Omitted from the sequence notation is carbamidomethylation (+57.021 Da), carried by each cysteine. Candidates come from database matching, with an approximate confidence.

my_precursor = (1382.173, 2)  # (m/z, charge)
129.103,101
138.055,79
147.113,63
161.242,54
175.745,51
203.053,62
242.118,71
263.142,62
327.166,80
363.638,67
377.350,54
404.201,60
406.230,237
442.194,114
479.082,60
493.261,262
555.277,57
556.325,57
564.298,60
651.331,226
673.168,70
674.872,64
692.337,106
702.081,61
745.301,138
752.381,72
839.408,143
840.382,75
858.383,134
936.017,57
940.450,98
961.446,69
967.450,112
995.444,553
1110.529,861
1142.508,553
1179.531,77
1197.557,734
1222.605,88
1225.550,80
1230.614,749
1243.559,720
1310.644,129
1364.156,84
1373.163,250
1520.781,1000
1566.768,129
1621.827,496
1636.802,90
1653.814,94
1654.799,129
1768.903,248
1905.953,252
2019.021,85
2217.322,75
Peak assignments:
147.113,y1 +K
406.230,y4 +STA
493.261,y5 +S
564.298,y6 +A
651.331,y7 +S
752.381,y8 +T
839.408,y9 +S
1110.529,y12 +PSS
1197.557,y13 +S
1310.644,y14 +L
1520.781,y16 +PL
1621.827,y17 +T
1768.903,y18 +F
1905.953,y19 +H
2019.021,y20 +L
1230.614,y24^2
745.301,b7
858.383,b8 +L
995.444,b9 +H
1142.508,b10 +F
1243.559,b11 +T
1566.768,b14 +PLL
1653.814,b15 +S
129.103,y1-H2O
840.382,b8-H2O
1225.550,b11-H2O
1636.802,b15-NH3
967.450,a9
1373.163,p-H2O^2
327.166,PTQ internal
442.194,DPTQ internal
555.277,PTQDL internal
692.337,PTQDLH internal
Top candidate: TSDPTQDLHFTPLLSPSSSTSASSTAK (firm)
Modified residues: none; Intensity explained: 85%; Species: Homo sapiens

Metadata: Origin (species): Homo sapiens. Conditions of this sample: material: kidney tissue; method: LC-MS/MS, Q Exactive HF. Proteins were subjected to digestion with trypsin. Fragmentation: HCD.